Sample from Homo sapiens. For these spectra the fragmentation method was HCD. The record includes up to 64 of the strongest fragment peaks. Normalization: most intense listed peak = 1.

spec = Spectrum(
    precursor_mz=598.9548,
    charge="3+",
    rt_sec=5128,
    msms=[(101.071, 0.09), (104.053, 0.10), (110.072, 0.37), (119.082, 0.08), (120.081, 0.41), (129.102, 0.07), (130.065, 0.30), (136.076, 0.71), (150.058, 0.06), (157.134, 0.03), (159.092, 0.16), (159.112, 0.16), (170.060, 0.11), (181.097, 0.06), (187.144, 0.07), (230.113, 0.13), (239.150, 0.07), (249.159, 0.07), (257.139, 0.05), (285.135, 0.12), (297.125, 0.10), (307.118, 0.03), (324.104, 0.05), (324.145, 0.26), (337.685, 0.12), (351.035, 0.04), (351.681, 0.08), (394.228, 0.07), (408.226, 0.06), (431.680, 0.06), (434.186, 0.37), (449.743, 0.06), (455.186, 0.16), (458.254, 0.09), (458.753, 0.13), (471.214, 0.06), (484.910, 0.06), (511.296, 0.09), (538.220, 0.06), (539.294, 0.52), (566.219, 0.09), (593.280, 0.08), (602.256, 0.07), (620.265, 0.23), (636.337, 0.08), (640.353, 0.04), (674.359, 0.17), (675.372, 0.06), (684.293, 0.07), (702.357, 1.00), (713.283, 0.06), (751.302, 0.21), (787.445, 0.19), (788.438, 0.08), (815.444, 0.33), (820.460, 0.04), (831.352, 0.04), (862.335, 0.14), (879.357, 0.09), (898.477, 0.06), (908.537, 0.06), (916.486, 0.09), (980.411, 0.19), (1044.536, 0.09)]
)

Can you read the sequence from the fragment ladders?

The precursor m/z of 598.9548 at charge 3+ translates to a neutral mass of 1793.843 Da.

y ladder from the C-terminus, baseline water + proton = 19.018:
y1 150.058: +131.040 = M
y2 297.125: +147.067 = F
y3 434.186: +137.061 = H
y4 620.265: +186.079 = W
y5 751.302: +131.037 = M
y6 879.357: +128.055 = Q
y7 980.411: +101.054 = T
Remaining mass between the last y ion and MH+: 814.44 = an unread stretch

b series (read from the N-terminus; start 1.007, a proton):
b? 539.294: +538.287 = an unread stretch
b? 702.357: +163.063 = Y
b? 815.444: +113.087 = L/I
b? 916.486: +101.042 = T
b? 1044.536: +128.050 = Q

Together the steps give <538.287>YLTQMWHFM, with each open stretch written as its mass. Mass does not tell L from I, so L stands for either.

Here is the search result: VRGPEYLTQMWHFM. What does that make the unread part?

- VRGPE: calculated 538.286, observed 538.287
Total: 1793.838 Da calculated, 1793.843 Da from the precursor.

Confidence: 0.99
Explained peaks: immonium Q = 101.071, immonium M = 104.053, immonium H = 110.072, b2-NH3²⁺ = 120.081, immonium Y = 136.076, y1 = 150.058, immonium W = 159.092, int(TQ) = 230.113, b2-NH3 = 239.150, int(HF-CO) = 257.139, int(HF) = 285.135, y2 = 297.125, int(WH) = 324.145, b6²⁺ = 351.681, b7²⁺ = 408.226, y6-NH3²⁺ = 431.680, y3 = 434.186, b8-H2O²⁺ = 449.743, int(MWH) = 455.186, b8²⁺ = 458.753, int(WHF) = 471.214, a5 = 511.296, b5 = 539.294, precursor-NH3³⁺ = 593.280, y4-H2O = 602.256, y4 = 620.265, a6 = 674.359, y10-H2O²⁺ = 684.293, b6 = 702.357, y5 = 751.302, a7 = 787.445, b7 = 815.444, y6-NH3 = 862.335, y6 = 879.357, b8-H2O = 898.477, b8 = 916.486, y7 = 980.411, b9 = 1044.536